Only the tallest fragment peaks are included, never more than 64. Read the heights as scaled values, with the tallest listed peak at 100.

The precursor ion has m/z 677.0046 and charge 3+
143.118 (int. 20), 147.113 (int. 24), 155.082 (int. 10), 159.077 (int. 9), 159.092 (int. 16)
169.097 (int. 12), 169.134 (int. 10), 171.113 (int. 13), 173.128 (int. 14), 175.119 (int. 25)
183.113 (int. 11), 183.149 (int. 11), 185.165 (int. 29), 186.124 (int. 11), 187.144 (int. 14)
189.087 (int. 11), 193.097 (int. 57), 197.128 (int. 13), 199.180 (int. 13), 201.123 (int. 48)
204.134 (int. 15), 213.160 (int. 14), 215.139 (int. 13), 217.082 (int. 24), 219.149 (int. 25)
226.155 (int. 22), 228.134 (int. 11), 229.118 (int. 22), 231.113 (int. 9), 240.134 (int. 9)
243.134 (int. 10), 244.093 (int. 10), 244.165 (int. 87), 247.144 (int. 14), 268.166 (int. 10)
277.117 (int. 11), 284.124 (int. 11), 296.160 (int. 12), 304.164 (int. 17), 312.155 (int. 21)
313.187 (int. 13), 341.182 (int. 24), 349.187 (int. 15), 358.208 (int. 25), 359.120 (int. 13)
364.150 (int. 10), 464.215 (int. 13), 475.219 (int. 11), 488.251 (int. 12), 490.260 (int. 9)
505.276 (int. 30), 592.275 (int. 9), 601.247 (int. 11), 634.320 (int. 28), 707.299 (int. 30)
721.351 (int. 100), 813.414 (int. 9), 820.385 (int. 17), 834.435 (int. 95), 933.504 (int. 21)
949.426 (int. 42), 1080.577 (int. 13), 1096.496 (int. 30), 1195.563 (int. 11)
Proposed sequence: YK[+57.0215]DQDIEFVISEFNPK
Confidence in the match: uncertain
Alternatives: [+57.0215]-YKDQDIEFVISEFNPK, outside chance
The doubt is over which residue is modified.
Neutral mass: 2027.992 Da
Interpreted peaks (best match):
143.118 (int. 20) = ?, 147.113 (int. 24) = y_1, 155.082 (int. 10) = ?, 159.077 (int. 9) = ?, 159.092 (int. 16) = ?
169.097 (int. 12) = ?, 169.134 (int. 10) = ?, 171.113 (int. 13) = ?, 173.128 (int. 14) = internal IS-CO, 175.119 (int. 25) = ?
183.113 (int. 11) = internal IS-H2O, 183.149 (int. 11) = ?, 185.165 (int. 29) = internal VI-CO, 186.124 (int. 11) = ?, 187.144 (int. 14) = ?
189.087 (int. 11) = internal SE-CO, 193.097 (int. 57) = ?, 197.128 (int. 13) = ?, 199.180 (int. 13) = ?, 201.123 (int. 48) = internal IS
204.134 (int. 15) = ?, 213.160 (int. 14) = internal VI, 215.139 (int. 13) = internal IE-CO, 217.082 (int. 24) = internal SE, 219.149 (int. 25) = internal FV-CO
226.155 (int. 22) = y_2-H2O, 228.134 (int. 11) = ?, 229.118 (int. 22) = internal DI, 231.113 (int. 9) = ?, 240.134 (int. 9) = ?
243.134 (int. 10) = internal IE, 244.093 (int. 10) = internal DQ, 244.165 (int. 87) = y_2, 247.144 (int. 14) = internal FV, 268.166 (int. 10) = ?
277.117 (int. 11) = internal EF, 284.124 (int. 11) = ?, 296.160 (int. 12) = ?, 304.164 (int. 17) = ?, 312.155 (int. 21) = ?
313.187 (int. 13) = ?, 341.182 (int. 24) = y_3-NH3, 349.187 (int. 15) = b_2, 358.208 (int. 25) = y_3, 359.120 (int. 13) = internal DQD
364.150 (int. 10) = internal SEF, 464.215 (int. 13) = b_3, 475.219 (int. 11) = b_7^2, 488.251 (int. 12) = y_4-NH3, 490.260 (int. 9) = ?
505.276 (int. 30) = y_4, 592.275 (int. 9) = b_4, 601.247 (int. 11) = ?, 634.320 (int. 28) = y_5, 707.299 (int. 30) = b_5
721.351 (int. 100) = y_6, 813.414 (int. 9) = ?, 820.385 (int. 17) = b_6, 834.435 (int. 95) = y_7, 933.504 (int. 21) = y_8
949.426 (int. 42) = b_7, 1080.577 (int. 13) = y_9, 1096.496 (int. 30) = b_8, 1195.563 (int. 11) = b_9

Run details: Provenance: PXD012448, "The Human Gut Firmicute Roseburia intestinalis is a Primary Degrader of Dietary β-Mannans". Source organism: Roseburia intestinalis L1-82. Conditions of this sample: strain: L1-82; genome: PRJNA30005; medium: YCFA with 0.5% glucose; time: mid-exponential phase. Proteolysis: trypsin. Which instrument and fragmentation? Q Exactive and HCD.